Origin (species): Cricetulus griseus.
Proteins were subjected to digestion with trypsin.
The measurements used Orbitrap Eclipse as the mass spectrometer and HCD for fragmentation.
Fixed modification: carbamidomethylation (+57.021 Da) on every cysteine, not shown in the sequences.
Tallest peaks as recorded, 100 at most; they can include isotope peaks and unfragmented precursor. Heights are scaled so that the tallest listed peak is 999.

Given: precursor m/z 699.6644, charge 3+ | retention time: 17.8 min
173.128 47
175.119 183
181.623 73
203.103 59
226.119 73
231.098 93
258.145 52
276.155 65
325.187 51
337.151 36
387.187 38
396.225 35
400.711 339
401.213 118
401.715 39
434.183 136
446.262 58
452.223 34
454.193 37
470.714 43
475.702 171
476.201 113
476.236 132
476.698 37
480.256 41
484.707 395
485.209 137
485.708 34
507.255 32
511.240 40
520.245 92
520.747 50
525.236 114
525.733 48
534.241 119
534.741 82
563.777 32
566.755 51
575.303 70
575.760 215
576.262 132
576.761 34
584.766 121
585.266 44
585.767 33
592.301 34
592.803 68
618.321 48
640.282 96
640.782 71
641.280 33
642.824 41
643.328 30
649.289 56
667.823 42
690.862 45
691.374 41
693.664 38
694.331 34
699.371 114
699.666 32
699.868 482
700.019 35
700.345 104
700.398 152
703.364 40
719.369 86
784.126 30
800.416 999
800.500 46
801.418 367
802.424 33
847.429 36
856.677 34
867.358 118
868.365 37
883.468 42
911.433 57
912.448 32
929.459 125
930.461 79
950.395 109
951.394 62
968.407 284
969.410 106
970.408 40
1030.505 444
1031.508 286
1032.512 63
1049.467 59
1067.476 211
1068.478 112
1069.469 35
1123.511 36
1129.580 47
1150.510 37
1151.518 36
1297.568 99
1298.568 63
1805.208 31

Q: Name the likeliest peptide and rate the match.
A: KGHEENGDTVTEPQVAEEK
Match probability: 0.99

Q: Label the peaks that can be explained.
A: y2 at 276.155; y3++ at 203.103; y4 at 476.236; y5 at 575.303; y6 at 703.364; y7 at 800.416; y7++ at 400.711; y8 at 929.459; y9 at 1030.505; y10 at 1129.580; b4 at 452.223; b8 at 867.358; b8++ at 434.183; b9 at 968.407; b9++ at 484.707; b10 at 1067.476; b10++ at 534.241; b11++ at 584.766; b12 at 1297.568; b12++ at 649.289; y2-H2O at 258.145; y3-H2O at 387.187; b9-H2O at 950.395; b9-H2O++ at 475.702; b10-H2O at 1049.467; b10-H2O++ at 525.236; b11-H2O at 1150.510; b11-H2O++ at 575.760; b12-H2O++ at 640.282; precursor-H2O+++ at 693.664; precursor+++ at 699.666; PQ internal at 226.119; TE internal at 231.098; PQV internal at 325.187; PQVA internal at 396.225; y7++ M+1 at 401.213; y7++ M+2 at 401.715; b9-H2O++ M+1 at 476.201; b9-H2O++ M+2 at 476.698; b9++ M+1 at 485.209; b9++ M+2 at 485.708; b10-H2O++ M+1 at 525.733; b10++ M+1 at 534.741; b11-H2O++ M+1 at 576.262; b11-H2O++ M+2 at 576.761; b11++ M+1 at 585.266; b11++ M+2 at 585.767; b12-H2O++ M+1 at 640.782; b12-H2O++ M+2 at 641.280; y7 M+1 at 801.418; y7 M+2 at 802.424; b8 M+1 at 868.365; y8 M+1 at 930.461; b9-H2O M+1 at 951.394; b9 M+1 at 969.410; b9 M+2 at 970.408; y9 M+1 at 1031.508; y9 M+2 at 1032.512; b10 M+1 at 1068.478; b11-H2O M+1 at 1151.518; b12 M+1 at 1298.568

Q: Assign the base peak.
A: At m/z 800.416: y7, corresponding to the last 7 residues (PQVAEEK), charge 1+.

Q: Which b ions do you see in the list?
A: b4, b8, b9, b10, b11 and b12.

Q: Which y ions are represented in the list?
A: y2, y3, y4, y5, y6, y7, y8, y9 and y10.

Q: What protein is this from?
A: ATP-binding cassette sub-family F member 2 (A0A8C2LNA2), residues 25 to 43 (other genes whose proteins hold it: 2).